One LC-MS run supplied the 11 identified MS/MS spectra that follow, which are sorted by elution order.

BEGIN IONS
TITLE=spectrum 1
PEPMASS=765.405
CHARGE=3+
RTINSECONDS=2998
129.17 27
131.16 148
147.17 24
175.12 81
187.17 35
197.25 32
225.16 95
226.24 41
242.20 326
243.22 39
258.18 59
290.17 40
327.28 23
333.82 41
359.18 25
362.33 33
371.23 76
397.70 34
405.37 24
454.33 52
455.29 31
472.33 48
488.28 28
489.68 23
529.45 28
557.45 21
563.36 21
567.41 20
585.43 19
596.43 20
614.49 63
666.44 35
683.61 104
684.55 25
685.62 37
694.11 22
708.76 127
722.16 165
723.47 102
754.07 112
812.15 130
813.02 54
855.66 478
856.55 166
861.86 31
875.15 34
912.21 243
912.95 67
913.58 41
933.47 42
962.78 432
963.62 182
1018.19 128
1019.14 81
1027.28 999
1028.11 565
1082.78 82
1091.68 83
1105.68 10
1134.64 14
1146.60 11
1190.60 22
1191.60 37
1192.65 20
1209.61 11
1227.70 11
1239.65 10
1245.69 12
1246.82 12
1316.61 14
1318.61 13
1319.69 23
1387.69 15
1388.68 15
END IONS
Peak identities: 175.12 = y_1 +R; 529.45 = y_4 +QLI; 666.44 = y_5 +H; 333.82 = y_5(2+); 723.47 = y_6 +G; 362.33 = y_6(2+); 1209.61 = y_12; 683.61 = y_13(2+) +R; 812.15 = y_16(2+) +AAD; 855.66 = y_17(2+) +S; 912.21 = y_18(2+) +L; 962.78 = y_19(2+) +T; 1027.28 = y_20(2+) +E; 242.20 = b_2 +LQ; 371.23 = b_3 +E; 472.33 = b_4 +T; 1245.69 = b_12; 1316.61 = b_13 +A; 1387.69 = b_14 +A; 1018.19 = y_20-18(2+); 225.16 = b_2-17; 614.49 = b_12-18(2+); 1388.68 = b_14 isotope
Possible sequences:
  LQETLSAADRCGAALAGHQLIR	0.90

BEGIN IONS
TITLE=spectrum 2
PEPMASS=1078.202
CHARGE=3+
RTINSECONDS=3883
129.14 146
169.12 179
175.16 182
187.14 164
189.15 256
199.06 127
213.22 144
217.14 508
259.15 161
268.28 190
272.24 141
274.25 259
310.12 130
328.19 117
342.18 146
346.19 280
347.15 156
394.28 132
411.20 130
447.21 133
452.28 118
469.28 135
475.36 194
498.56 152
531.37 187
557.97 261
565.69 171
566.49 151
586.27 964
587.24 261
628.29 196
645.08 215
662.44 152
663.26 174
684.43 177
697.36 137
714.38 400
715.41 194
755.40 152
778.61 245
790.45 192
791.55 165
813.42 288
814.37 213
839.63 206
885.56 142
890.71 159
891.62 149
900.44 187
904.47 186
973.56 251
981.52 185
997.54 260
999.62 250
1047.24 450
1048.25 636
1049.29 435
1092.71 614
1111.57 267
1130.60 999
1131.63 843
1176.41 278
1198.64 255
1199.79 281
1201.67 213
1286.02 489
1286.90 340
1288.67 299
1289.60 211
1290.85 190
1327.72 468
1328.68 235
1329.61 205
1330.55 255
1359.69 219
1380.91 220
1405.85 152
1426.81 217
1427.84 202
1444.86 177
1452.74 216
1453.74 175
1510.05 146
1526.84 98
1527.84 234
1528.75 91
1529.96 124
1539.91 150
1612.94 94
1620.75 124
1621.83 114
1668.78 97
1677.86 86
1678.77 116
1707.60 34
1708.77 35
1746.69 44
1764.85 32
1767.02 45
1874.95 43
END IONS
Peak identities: 447.21 = y_4; 662.44 = y_6 +SK; 904.47 = y_8 +LE; 1130.60 = y_10 +PE; 1201.67 = y_11 +A; 1288.67 = y_12 +S; 1359.69 = y_13 +A; 778.61 = y_15(2+) +PV; 1612.94 = y_16 +G; 217.14 = b_2 +SE; 346.19 = b_3 +E; 475.36 = b_4 +E; 663.26 = b_6 +TS; 1452.74 = b_13; 1620.75 = b_15 +PA; 1677.86 = b_16 +G; 839.63 = b_16(2+); 213.22 = y_2-18; 199.06 = b_2-18; 328.19 = b_3-18; 189.15 = a_2; 645.08 = y_12(2+) or b_6-18; 1286.02 = y_25(2+) or b_25(2+); 1131.63 = y_10 isotope; 1289.60 = y_12 isotope; 1453.74 = b_13 isotope; 1621.83 = b_15 isotope
Possible sequences:
  SEEETSPLVTHQNPAGPVASAPELESKESVL	0.99

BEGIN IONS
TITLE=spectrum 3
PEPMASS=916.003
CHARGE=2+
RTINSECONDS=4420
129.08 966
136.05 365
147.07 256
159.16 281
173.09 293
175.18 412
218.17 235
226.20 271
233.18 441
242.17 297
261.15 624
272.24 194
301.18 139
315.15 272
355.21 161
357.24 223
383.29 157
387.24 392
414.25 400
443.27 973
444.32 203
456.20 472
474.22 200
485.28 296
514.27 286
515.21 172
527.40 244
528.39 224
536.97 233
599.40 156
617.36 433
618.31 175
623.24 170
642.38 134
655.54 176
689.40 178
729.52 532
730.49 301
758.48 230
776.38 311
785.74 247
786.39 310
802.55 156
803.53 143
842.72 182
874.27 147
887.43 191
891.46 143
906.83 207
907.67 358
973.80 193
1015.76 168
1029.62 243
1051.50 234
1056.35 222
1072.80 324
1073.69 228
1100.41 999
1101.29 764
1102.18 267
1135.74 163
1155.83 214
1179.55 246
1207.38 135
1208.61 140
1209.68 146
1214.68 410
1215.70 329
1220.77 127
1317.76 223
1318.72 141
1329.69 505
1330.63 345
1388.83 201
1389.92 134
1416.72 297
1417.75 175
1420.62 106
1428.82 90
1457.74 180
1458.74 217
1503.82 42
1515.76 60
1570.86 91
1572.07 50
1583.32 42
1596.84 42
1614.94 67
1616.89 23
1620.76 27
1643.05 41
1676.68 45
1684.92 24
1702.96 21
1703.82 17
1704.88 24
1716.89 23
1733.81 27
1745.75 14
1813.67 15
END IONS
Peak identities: 147.07 = y_1 +K; 218.17 = y_2 +A; 443.27 = y_4 +PQ; 514.27 = y_5 +A; 1029.62 = y_9; 1214.68 = y_11 +GQ; 1329.69 = y_12 +D; 1457.74 = y_13 +K; 729.52 = y_13(2+); 1570.86 = y_14 +L; 786.39 = y_14(2+); 842.72 = y_15(2+) +L; 261.15 = b_2 +FL; 802.55 = b_7; 1317.76 = b_11; 1388.83 = b_12 +A; 1684.92 = b_15 +PQA; 129.08 = y_1-18; 485.28 = b_4-17; 599.40 = b_5-18; 1596.84 = b_14-17; 233.18 = a_2; 617.36 = y_6 or b_5; 906.83 = prec-18(2+); 159.16 = imm(W); 444.32 = y_4 isotope; 1215.70 = y_11 isotope; 1318.72 = b_11 isotope; 1330.63 = y_12 isotope; 1389.92 = b_12 isotope
Possible sequences:
  FLLKDGQLWLCAPQAK	0.90

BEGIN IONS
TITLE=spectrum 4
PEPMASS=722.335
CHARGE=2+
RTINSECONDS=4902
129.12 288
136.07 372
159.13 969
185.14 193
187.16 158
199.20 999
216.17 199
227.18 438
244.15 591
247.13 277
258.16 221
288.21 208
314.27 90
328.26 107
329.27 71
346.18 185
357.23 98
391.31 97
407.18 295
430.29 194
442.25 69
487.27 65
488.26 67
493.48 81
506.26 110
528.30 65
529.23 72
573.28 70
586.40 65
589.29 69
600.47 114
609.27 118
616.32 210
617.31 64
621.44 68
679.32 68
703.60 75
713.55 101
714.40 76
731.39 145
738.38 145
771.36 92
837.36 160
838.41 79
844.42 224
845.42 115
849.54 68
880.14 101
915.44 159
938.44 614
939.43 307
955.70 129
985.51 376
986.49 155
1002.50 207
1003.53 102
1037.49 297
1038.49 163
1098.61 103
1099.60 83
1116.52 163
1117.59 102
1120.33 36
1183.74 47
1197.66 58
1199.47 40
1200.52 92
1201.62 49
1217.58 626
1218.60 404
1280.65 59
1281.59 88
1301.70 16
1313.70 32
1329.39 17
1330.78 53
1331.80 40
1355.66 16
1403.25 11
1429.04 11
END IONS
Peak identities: 391.31 = y_3 +MLK; 609.27 = y_5 +CD; 738.38 = y_6 +E; 837.36 = y_7 +V; 938.44 = y_8 +T; 1037.49 = y_9 +V; 1280.65 = y_11 +GW; 407.18 = b_3 +YGW; 129.12 = y_1-18; 589.29 = b_5-18; 506.26 = b_4 or y_4; 713.55 = prec-18(2+); 159.13 = imm(W); 838.41 = y_7 isotope; 939.43 = y_8 isotope; 1038.49 = y_9 isotope
Possible sequences:
  YGWVTVECDMLK	0.90

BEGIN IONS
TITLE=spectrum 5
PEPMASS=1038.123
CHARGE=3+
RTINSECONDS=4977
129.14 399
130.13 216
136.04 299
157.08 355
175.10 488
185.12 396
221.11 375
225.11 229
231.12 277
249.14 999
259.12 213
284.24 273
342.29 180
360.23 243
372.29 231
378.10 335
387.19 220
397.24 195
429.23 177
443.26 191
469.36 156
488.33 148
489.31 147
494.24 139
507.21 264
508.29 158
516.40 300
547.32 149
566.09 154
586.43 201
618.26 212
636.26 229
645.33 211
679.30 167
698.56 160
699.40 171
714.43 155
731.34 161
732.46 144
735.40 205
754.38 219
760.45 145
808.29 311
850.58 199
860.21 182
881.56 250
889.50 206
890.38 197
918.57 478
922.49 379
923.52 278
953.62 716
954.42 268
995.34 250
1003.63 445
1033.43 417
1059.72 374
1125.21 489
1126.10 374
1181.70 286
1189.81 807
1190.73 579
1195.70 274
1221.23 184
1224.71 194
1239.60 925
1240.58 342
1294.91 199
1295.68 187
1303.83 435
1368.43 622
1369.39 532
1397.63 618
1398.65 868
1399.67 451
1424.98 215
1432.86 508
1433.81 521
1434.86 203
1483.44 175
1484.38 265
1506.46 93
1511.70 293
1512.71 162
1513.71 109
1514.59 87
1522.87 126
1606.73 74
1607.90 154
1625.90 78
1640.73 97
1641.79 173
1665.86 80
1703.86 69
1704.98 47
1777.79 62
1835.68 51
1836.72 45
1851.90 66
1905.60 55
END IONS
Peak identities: 175.10 = y_1 +R; 387.19 = y_3 +LV; 516.40 = y_4 +E; 645.33 = y_5 +E; 808.29 = y_6 +Y; 922.49 = y_7 +N; 1195.70 = y_10 +GCI; 1511.70 = y_13 +DSN; 1640.73 = y_14 +E; 1777.79 = y_15 +H; 889.50 = y_15(2+); 1905.60 = y_17 +AG; 953.62 = y_17(2+); 1059.72 = y_19(2+) +LV; 1125.21 = y_20(2+) +M; 1189.81 = y_21(2+) +E; 1303.83 = y_23(2+) +EV; 1368.43 = y_24(2+) +E; 1432.86 = y_25(2+) +E; 1483.44 = y_26(2+) +T; 249.14 = b_2 +M[+15.9949]T; 378.10 = b_3 +E; 507.21 = b_4 +E; 636.26 = b_5 +E; 735.40 = b_6 +V; 995.34 = b_8 +EM; 157.08 = y_1-18; 231.12 = b_2-18; 360.23 = b_3-18; 618.26 = b_5-18; 221.11 = a_2; 136.04 = imm(Y); 923.52 = y_7 isotope; 1512.71 = y_13 isotope
Possible sequences:
  M[+15.9949]TEEEVEMLVAGHEDSNGCINYEELVR	0.90

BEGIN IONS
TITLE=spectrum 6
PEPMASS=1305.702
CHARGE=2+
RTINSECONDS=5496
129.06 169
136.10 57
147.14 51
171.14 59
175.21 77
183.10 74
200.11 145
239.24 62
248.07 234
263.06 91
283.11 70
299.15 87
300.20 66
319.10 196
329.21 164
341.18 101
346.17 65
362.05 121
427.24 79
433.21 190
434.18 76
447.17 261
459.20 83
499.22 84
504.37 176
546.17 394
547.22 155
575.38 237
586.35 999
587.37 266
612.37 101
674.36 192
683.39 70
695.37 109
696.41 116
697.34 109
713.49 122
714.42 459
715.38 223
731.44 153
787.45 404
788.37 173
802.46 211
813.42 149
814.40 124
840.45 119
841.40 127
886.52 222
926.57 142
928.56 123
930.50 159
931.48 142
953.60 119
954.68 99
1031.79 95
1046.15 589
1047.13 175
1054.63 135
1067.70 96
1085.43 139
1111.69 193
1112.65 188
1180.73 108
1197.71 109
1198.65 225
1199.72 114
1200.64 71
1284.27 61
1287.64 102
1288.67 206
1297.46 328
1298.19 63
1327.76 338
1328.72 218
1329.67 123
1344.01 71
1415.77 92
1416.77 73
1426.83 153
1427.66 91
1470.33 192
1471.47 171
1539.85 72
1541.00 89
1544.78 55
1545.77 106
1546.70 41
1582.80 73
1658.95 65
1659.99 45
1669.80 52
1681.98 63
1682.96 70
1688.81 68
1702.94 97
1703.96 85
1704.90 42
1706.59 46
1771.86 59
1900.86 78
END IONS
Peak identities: 147.14 = y_1 +K; 248.07 = y_2 +T; 362.05 = y_3 +N; 433.21 = y_4 +A; 504.37 = y_5 +A; 575.38 = y_6 +A; 674.36 = y_7 +V; 731.44 = y_8 +G; 802.46 = y_9 +A; 930.50 = y_10 +Q; 1287.64 = y_13 +EEV; 1415.77 = y_14 +K; 1544.78 = y_15 +E; 200.11 = b_2 +AQ; 329.21 = b_3 +E; 499.22 = b_5 +LG; 612.37 = b_6 +L; 840.45 = b_8 +VE; 953.60 = b_9 +L; 129.06 = y_1-18; 713.49 = y_8-18; 714.42 = y_8-17; 183.10 = b_2-17; 683.39 = a_7; 434.18 = y_4 isotope; 715.38 = y_8-17 isotope; 1416.77 = y_14 isotope
Possible sequences:
  AQELGLVELLEKEEVQAGVAAANTK	0.99

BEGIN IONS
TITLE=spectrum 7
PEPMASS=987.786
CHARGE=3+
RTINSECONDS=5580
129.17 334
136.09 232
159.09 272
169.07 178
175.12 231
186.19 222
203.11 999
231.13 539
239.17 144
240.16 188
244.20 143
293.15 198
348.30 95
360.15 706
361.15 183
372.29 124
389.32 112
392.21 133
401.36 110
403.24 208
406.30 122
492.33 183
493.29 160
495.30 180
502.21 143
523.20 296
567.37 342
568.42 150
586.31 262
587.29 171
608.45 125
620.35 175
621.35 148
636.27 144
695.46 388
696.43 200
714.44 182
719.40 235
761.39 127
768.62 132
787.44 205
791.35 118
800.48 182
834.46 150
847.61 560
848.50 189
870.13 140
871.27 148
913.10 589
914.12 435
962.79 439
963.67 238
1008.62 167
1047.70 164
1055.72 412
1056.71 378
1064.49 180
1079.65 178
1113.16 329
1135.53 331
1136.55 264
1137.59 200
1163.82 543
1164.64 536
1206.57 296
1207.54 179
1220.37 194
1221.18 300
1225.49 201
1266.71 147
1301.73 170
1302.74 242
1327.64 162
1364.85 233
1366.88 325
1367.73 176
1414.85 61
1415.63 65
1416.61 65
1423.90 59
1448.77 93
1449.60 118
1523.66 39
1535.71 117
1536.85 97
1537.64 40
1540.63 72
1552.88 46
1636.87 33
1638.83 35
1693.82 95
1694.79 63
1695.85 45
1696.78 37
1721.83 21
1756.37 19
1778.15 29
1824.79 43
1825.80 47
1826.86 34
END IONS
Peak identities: 175.12 = y_1 +R; 389.32 = y_3 +LT; 492.33 = y_4 +C; 620.35 = y_5 +K; 719.40 = y_6 +V; 834.46 = y_7 +D; 1064.49 = y_9 +DD; 1135.53 = y_10 +A; 1206.57 = y_11 +A; 1448.77 = y_13 +NQ; 1535.71 = y_14 +S; 768.62 = y_14(2+); 1636.87 = y_15 +T; 1693.82 = y_16 +G; 847.61 = y_16(2+); 1824.79 = y_17 +M; 913.10 = y_17(2+); 962.79 = y_18(2+) +V; 1055.72 = y_19(2+) +W; 1113.16 = y_20(2+) +D; 1163.82 = y_21(2+) +T; 1220.37 = y_22(2+) +L; 1301.73 = y_23(2+) +Y; 1415.63 = y_25(2+) +VE; 231.13 = b_2 +MV; 360.15 = b_3 +E; 523.20 = b_4 +Y; 636.27 = b_5 +L; 372.29 = y_3-17; 203.11 = a_2; 136.09 = imm(Y); 159.09 = imm(W); 361.15 = b_3 isotope; 1136.55 = y_10 isotope; 1207.54 = y_11 isotope; 1536.85 = y_14 isotope; 1694.79 = y_16 isotope; 1825.80 = y_17 isotope
Possible sequences:
  MVEYLTDWVMGTSNQAADDDVKCLTR	0.90

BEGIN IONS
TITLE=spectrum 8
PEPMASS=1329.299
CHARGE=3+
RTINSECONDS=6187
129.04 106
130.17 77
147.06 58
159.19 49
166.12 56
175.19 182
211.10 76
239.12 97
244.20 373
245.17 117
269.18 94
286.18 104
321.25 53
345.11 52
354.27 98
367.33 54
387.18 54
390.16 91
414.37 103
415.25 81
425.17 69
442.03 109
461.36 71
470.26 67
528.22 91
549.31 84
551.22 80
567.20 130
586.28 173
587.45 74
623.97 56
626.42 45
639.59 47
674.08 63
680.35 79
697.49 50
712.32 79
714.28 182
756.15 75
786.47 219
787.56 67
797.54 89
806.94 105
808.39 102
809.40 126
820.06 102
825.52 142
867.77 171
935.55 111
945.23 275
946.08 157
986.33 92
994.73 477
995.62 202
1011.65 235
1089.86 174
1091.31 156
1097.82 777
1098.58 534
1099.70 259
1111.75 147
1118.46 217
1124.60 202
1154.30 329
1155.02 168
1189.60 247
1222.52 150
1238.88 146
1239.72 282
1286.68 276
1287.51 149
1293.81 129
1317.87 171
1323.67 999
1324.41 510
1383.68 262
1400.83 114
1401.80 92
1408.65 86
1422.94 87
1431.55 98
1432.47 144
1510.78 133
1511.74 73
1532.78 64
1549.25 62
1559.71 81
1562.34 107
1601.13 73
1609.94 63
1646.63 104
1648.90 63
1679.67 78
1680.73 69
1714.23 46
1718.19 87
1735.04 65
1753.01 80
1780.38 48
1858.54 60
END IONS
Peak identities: 175.19 = y_1 +R; 786.47 = y_6; 1222.52 = y_10; 1408.65 = y_12 +GE; 1679.67 = y_15 +AVT; 1118.46 = y_20(2+); 1293.81 = y_23(2+) +HTI; 1431.55 = y_25(2+) +FE; 1532.78 = y_27(2+) +SD; 1286.68 = y_34(3+); 286.18 = b_2 +ER; 712.32 = b_6; 825.52 = b_7 +L; 1124.60 = b_10 +PSD; 1400.83 = b_12 +FE; 820.06 = b_14(2+) +HT; 945.23 = b_16(2+) +IH; 994.73 = b_17(2+) +V; 1154.30 = b_20(2+) +GFD; 1189.60 = b_21(2+) +A; 1601.13 = b_29(2+); 1714.23 = b_31(2+) +PE; 414.37 = y_3-18; 1422.94 = y_25-18(2+); 269.18 = b_2-17; 808.39 = b_7-17; 1383.68 = b_12-17; 797.54 = a_7; 1323.67 = prec-18(3+); 159.19 = imm(W); 787.56 = y_6 isotope; 1401.80 = b_12 isotope; 1680.73 = y_15 isotope
Possible sequences:
  ERPEISLPSDFEHTIHVGFDAVTGEFTGMPEQWAR	0.99

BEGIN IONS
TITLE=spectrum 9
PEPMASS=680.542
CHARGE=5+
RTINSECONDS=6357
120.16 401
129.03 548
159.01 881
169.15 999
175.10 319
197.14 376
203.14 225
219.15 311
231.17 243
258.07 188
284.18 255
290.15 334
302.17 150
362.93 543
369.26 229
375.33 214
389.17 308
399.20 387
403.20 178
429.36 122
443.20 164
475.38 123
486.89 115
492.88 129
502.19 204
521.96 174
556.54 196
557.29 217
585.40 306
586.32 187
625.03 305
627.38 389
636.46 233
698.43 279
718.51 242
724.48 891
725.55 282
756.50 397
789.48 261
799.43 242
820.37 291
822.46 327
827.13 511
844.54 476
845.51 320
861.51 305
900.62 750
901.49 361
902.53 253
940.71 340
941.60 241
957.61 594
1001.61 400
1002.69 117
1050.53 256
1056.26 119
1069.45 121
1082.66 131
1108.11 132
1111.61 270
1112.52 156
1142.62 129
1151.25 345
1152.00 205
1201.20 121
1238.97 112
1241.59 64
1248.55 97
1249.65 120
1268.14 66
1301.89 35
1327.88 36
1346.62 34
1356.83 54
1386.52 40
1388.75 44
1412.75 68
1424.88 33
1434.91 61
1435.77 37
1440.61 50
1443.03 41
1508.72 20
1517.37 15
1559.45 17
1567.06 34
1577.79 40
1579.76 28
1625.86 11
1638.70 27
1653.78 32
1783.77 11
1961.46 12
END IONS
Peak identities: 175.10 = y_1 +R; 627.38 = y_5; 724.48 = y_6 +P; 362.93 = y_6(2+); 861.51 = y_7 +H; 1111.61 = y_9 +YS; 556.54 = y_9(2+); 1248.55 = y_10 +H; 625.03 = y_10(2+); 1434.91 = y_11 +W; 827.13 = y_13(2+) +SM; 900.62 = y_14(2+) +F; 1151.25 = y_18(2+); 585.40 = b_5; 698.43 = b_6 +L; 1386.52 = b_23(2+); 557.29 = a_5; 120.16 = imm(F); 159.01 = imm(W); 725.55 = y_6 isotope; 1112.52 = y_9 isotope; 1435.77 = y_11 isotope
Possible sequences:
  LNKDNLGFPVSDWLFSMWHYSHPPLLER	0.99

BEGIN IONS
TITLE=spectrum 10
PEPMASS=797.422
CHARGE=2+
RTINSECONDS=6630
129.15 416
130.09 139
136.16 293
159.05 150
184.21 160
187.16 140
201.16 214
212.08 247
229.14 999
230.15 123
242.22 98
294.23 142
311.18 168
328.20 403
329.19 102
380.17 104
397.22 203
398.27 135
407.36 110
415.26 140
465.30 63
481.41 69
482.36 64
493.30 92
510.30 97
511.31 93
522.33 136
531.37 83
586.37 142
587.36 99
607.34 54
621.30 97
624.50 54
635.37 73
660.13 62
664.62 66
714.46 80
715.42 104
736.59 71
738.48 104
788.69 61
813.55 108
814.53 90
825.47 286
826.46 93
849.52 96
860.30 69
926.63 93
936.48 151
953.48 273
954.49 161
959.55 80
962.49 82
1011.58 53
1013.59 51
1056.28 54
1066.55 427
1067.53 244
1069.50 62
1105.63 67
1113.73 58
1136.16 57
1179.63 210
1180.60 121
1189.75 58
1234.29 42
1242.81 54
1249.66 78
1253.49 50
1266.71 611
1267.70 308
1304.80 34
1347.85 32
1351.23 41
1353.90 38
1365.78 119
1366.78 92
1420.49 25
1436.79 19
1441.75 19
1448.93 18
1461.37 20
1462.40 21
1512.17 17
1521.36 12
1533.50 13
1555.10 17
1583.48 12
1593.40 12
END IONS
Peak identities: 294.23 = y_2 +FK; 407.36 = y_3 +L; 522.33 = y_4 +D; 635.37 = y_5 +I; 738.48 = y_6 +C; 825.47 = y_7 +S; 953.48 = y_8 +Q; 1066.55 = y_9 +L; 1179.63 = y_10 +L; 1266.71 = y_11 +S; 1365.78 = y_12 +V; 229.14 = b_2 +NN; 328.20 = b_3 +V; 415.26 = b_4 +S; 959.55 = b_9; 129.15 = y_1-18; 936.48 = y_8-17; 1249.66 = y_11-17; 1347.85 = y_12-18; 212.08 = b_2-17; 311.18 = b_3-17; 397.22 = b_4-18; 510.30 = b_5-18; 624.50 = b_6-17; 201.16 = a_2; 788.69 = prec-18(2+); 826.46 = y_7 isotope; 954.49 = y_8 isotope; 1067.53 = y_9 isotope; 1180.60 = y_10 isotope; 1267.70 = y_11 isotope; 1366.78 = y_12 isotope
Possible sequences:
  NNVSLLQSCIDLFK	0.90

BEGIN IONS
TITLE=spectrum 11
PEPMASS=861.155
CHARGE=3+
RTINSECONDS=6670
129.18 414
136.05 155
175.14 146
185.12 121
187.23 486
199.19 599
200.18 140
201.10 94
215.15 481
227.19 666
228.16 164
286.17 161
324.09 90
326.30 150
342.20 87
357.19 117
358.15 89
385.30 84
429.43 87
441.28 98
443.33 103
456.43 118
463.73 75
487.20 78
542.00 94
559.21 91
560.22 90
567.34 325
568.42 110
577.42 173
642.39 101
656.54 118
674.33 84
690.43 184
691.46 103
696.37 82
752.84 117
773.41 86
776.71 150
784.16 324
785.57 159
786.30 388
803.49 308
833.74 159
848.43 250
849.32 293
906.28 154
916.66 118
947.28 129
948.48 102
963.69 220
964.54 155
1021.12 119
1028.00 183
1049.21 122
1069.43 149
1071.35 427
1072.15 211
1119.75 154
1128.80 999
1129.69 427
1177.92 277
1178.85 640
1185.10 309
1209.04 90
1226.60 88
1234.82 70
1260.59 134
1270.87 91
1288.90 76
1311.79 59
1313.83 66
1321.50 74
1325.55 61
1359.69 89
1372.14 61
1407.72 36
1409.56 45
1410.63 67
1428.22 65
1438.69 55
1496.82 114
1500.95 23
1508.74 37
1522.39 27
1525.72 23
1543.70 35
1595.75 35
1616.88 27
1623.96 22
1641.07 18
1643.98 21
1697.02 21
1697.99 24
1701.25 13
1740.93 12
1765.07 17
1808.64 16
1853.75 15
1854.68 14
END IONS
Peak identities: 175.14 = y_1 +R; 577.42 = y_5; 690.43 = y_6 +I; 803.49 = y_7 +L; 916.66 = y_8 +L; 1311.79 = y_12; 784.16 = y_14(2+) +RV; 848.43 = y_15(2+) +E; 906.28 = y_16(2+) +D; 963.69 = y_17(2+) +D; 1028.00 = y_18(2+) +K; 1071.35 = y_19(2+) +S; 1128.80 = y_20(2+) +D; 752.84 = y_20(3+); 1234.82 = y_22(2+) +LV; 227.19 = b_2 +LL; 326.30 = b_3 +V; 441.28 = b_4 +D; 1270.87 = b_11; 1438.69 = b_13 +PA; 776.71 = b_14(2+) +L; 833.74 = b_15(2+) +N; 785.57 = y_7-18; 1119.75 = y_20-18(2+); 199.19 = a_2; 656.54 = y_12(2+) or b_6; 691.46 = y_6 isotope
Possible sequences:
  LLVDSKDDERVPALNLLICLVSR	0.90

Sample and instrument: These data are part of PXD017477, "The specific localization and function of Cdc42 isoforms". The sample derives from Homo sapiens. GFP-Trap pull-down from transfected HEK cell lysates, on-bead trypsin/LysC digestion, C18 StageTip desalting; nanoLC C18 50 cm, 100 min gradient, Orbitrap Fusion with HCD and ion-trap MS/MS; Sequest HT/Proteome Discoverer search results (.msf). Recorded for this sample: strain: HEK; material: cell lysate; extract: GFP-Trap immunoprecipitation, on-bead trypsin/LysC digest; time: 2 days after transfection. Digestion of the proteins employed trypsin. Spectra from Orbitrap Fusion, fragmentation method HCD. Expect fragment mass errors of up to 0.5 m/z.